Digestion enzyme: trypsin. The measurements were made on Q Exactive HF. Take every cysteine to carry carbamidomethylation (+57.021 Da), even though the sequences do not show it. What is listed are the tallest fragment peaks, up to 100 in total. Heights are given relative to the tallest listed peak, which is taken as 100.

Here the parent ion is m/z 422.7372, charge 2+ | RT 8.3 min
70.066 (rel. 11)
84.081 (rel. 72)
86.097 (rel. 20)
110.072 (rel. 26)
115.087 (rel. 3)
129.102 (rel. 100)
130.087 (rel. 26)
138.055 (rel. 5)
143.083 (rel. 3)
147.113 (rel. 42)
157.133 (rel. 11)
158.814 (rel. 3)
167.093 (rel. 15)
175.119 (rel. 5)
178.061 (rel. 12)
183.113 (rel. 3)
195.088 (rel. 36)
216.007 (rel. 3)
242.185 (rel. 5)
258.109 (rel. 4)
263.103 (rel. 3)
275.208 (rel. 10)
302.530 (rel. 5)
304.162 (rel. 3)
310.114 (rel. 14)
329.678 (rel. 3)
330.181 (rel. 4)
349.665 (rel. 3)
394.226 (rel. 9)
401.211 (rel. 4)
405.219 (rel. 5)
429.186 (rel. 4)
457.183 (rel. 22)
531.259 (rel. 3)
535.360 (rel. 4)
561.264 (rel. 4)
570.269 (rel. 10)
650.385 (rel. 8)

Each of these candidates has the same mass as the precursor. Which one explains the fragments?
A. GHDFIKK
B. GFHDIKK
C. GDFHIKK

The answer is GHDFIKK, option A.

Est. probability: 99%
Marked peaks: 129.10 (y1-H2O) | 84.08 (imm K-NH3) | 147.11 (y1) | 195.09 (b2) | 110.07 (imm H) | 130.09 (y1-NH3) | 457.18 (b4) | 86.10 (imm L/I) | 167.09 (a2) | 310.11 (b3) | 275.21 (y2) | 570.27 (b5) | 394.23 (y6++) | 650.39 (y5) | 242.19 (internal IK) | 535.36 (y4) | 429.19 (a4) | 263.10 (internal DF)